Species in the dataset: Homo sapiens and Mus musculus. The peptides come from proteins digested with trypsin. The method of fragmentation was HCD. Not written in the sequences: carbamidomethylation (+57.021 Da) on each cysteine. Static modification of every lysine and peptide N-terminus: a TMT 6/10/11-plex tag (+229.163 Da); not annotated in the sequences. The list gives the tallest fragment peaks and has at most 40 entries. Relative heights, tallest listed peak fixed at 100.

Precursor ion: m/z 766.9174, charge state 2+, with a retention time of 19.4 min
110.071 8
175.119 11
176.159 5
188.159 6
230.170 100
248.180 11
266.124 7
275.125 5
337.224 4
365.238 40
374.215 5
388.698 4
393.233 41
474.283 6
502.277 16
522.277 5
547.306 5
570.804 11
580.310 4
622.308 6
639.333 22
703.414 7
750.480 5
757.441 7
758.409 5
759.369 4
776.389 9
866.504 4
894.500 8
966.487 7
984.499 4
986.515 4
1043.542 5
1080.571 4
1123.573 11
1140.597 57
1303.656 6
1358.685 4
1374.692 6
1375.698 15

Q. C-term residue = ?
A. R, arginine.

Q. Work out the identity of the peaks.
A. 175.12 [y1 +R] | 374.22 [y3 +AQ] | 502.28 [y4 +Q] | 639.33 [y5 +H] | 776.39 [y6 +H] | 388.70 [y6++] | 986.52 [y8 +PL] | 1043.54 [y9 +G] | 522.28 [y9++] | 1140.60 [y10 +P] | 570.80 [y10++] | 393.23 [b1 +Y] | 547.31 [b3 +PG] | 757.44 [b5 +PL] | 894.50 [b6 +H] | 580.31 [b8++ +HQ] | 622.31 [y5-NH3] | 759.37 [y6-NH3] | 1123.57 [y10-NH3] | 365.24 [a1] | 866.50 [a6] | 758.41 [precursor-NH3++] | 266.12 [int(HQ)] | 275.13 [int(HH)] | 110.07 [imm H] | 230.17 [intact tag]

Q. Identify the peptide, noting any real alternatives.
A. YPGPLHHQAQR - confident, 99%

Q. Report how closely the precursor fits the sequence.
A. The theoretical m/z is 766.9178, which gives an error of -0.5 ppm.

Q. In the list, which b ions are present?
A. b1, b3, b5, b6 and b8.